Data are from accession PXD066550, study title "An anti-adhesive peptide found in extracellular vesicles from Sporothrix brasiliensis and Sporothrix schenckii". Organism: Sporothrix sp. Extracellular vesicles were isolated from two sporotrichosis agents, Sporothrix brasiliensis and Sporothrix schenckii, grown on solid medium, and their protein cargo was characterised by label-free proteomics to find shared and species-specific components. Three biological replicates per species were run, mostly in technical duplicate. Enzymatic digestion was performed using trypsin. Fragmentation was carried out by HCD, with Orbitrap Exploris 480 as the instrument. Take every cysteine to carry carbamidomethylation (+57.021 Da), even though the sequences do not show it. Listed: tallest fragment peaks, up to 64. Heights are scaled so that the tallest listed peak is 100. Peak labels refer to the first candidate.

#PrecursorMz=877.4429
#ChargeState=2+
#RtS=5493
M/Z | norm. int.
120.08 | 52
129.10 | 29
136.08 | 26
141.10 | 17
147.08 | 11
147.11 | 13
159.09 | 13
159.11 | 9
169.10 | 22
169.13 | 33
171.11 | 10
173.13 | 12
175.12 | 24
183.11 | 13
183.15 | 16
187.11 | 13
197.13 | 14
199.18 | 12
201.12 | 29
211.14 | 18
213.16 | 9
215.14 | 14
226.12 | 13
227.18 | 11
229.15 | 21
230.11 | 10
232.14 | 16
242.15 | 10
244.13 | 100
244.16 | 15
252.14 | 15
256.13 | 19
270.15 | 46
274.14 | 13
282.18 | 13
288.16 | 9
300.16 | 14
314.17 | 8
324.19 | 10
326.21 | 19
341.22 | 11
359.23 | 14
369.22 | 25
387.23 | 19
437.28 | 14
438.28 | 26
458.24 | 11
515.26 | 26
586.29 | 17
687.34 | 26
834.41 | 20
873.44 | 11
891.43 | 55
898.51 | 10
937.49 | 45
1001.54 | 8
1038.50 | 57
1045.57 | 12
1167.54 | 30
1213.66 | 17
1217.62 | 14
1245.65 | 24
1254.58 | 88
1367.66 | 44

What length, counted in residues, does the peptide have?
17 amino acid residues.

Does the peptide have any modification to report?
Nope.

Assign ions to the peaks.
y1 at 175.12, y2 at 232.14, y4 at 458.24, y5 at 515.26, y6 at 586.29, y7 at 687.34, y8 at 834.41, y9 at 891.43, y10 at 1038.50, y11 at 1167.54, y12 at 1254.58, y13 at 1367.66, b2 at 201.12, b3 at 288.16, b4 at 387.23, b2-H2O at 183.11, b3-H2O at 270.15, b4-H2O at 369.22, a2 at 173.13, a4 at 359.23, internal SV-CO at 159.11, internal SV-H2O at 169.10, internal SV at 187.11, internal VL at 213.16, internal AGP at 226.12, internal TAG at 230.11, internal SSV-H2O at 256.13, internal SSV at 274.14, imm(F) at 120.08

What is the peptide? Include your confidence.
ISSVLSEFGFTAGPEGR (confidence 0.99)

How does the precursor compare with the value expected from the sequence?
We calculate m/z 877.4414, so the error is +1.7 ppm.

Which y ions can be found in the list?
y1, y2, y4, y5, y6, y7, y8, y9, y10, y11, y12 and y13.

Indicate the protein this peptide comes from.
[NU+] prion formation protein 1 (NEW1, A0ABP0C1M1, Sporothrix eucalyptigena), residues 589 to 605 (other genes whose proteins hold it: 1).